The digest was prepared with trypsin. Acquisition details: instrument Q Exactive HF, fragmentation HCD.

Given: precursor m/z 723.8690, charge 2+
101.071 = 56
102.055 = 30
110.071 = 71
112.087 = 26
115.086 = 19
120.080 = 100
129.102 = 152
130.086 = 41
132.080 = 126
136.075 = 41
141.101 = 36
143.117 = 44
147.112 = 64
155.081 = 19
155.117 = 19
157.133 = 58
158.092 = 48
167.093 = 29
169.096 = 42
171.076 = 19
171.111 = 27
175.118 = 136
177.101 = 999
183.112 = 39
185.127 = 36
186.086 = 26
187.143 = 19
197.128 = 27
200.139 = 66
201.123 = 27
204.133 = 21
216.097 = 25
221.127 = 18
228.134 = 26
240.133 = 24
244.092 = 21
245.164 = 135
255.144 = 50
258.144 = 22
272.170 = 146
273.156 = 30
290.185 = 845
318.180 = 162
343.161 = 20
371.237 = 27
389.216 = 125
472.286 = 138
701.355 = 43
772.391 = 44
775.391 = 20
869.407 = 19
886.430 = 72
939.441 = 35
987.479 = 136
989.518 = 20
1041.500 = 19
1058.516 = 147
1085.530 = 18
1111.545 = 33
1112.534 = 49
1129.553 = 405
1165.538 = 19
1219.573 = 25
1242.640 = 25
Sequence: [Carbamidomethyl]-FIAATNANDTVPR (prob. 80%); other (prob. 20%)
Measured neutral mass: 1445.723 Da
Marked peaks:
112.087  immonium R-NH3
120.080  immonium F
157.133  int(IA-CO)
158.092  y1-NH3
175.118  y1
177.101  a1
183.112  int(TV-H2O)
185.127  int(IA)
186.086  int(NA)
197.128  int(VP)
201.123  int(TV)
216.097  int(TN)
255.144  y2-NH3
272.170  y2
290.185  a2
318.180  b2
371.237  y3
389.216  b3
472.286  y4
701.355  y6
772.391  y7
869.407  y8-NH3
886.430  y8
987.479  y9
1041.500  y10-NH3
1058.516  y10
1111.545  y11-H2O
1112.534  y11-NH3
1129.553  y11
1242.640  y12